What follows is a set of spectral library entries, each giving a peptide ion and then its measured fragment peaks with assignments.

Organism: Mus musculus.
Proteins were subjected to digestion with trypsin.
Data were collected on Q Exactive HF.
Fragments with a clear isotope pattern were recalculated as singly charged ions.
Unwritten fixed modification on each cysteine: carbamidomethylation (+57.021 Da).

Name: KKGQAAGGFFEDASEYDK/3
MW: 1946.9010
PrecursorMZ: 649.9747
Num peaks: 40
101.072 67 Imm-Q
102.056 72 Imm-E
115.087 49
120.081 999 Imm-F
129.103 659 b2^2
130.087 55 y1-NH3
136.076 263 Imm-Y
141.103 53
143.118 49
147.113 254 y1
157.134 57
171.113 50
173.129 87
175.120 173
197.129 107
201.124 216
230.637 107
240.135 216
249.124 92 int(FE-CO)
277.119 54 int(FE)
288.204 77
324.122 57
342.130 277
345.214 155
385.137 76
409.238 156
425.204 104 y3
482.773 74
547.293 67
641.280 133 y5
698.396 68 b8
701.395 84
712.317 66 y6
717.402 55
760.368 62
798.376 92
827.344 366 y7
845.465 127 b9
956.387 340 y8
998.492 60
P(correct): 99%